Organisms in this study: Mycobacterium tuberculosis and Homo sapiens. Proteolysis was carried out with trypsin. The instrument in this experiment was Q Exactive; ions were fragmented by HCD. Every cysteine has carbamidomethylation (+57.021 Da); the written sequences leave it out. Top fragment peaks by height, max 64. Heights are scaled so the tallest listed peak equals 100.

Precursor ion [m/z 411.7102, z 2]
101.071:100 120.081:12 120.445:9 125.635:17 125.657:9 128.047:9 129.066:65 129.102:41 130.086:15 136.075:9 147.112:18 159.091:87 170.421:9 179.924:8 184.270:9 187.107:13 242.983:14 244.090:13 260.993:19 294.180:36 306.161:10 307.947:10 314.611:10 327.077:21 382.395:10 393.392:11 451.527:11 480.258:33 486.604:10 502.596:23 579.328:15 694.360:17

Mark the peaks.
y1 +K	147.11
y2 +F	294.18
y3 +W	480.26
y4 +V	579.33
y5 +D	694.36
b2 +GA	129.07
b3 +D	244.09
y1-H2O	129.10
y1-NH3	130.09
a2	101.07
F immonium	120.08
W immonium	159.09

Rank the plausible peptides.
  GADVWFK, probability 0.99

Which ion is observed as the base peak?
m/z 101.071 is labelled a2, which refers to the first 2 residues (GA), charge 1+, minus CO.

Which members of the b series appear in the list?
b2 and b3.

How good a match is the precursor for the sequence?
Computed m/z 411.7109, giving -1.6 ppm error.

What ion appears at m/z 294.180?
The ion at m/z 294.180 is y2, corresponding to the last 2 residues (FK), charge 1+.